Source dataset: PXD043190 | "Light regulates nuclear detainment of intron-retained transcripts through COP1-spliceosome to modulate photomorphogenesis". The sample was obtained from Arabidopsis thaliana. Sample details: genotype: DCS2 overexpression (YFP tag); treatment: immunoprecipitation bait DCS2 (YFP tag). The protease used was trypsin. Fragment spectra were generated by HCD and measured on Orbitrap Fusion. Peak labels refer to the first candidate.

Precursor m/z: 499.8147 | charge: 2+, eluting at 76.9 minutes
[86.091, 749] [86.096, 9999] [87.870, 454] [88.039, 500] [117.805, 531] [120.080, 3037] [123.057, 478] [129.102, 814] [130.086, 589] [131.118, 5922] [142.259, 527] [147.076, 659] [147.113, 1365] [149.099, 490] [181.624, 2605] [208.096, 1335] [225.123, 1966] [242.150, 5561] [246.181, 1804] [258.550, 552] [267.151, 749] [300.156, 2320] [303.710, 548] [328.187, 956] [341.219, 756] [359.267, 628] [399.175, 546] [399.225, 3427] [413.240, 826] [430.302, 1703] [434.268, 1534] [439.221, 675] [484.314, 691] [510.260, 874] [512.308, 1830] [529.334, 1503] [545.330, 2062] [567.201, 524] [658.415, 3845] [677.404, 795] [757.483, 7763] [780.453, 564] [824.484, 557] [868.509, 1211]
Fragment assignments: y1 147.113, y2 246.181, y3 359.267, y4 430.302, y5 545.330, y6 658.415, y7 757.483, b2 242.150, b3 341.219, y1-H2O 129.102, y1-NH3 130.086, y8-NH3 868.509, y8-H2O++ 434.268, b2-NH3 225.123, IDA internal 300.156, VID internal 328.187, VIDA internal 399.225, IDAI internal 413.240, imm. L/I 86.096, imm. D 88.039
Hits:
#1 LQVIDAIVK (prob. 0.99)
Modifications: none
Molecular formula: C46H83N11O13
Calculated mass: 997.6172 Da
Precursor mass error: -2.3 ppm
Backbone bonds with an ion: 7 of 8
Source protein: NADH-cytochrome b5 reductase-like protein (CBR2, P83291)
Protein's organism: Arabidopsis thaliana
Peptide ends: one end was not made by the enzyme
Residues the ladder does not order: L1-Q2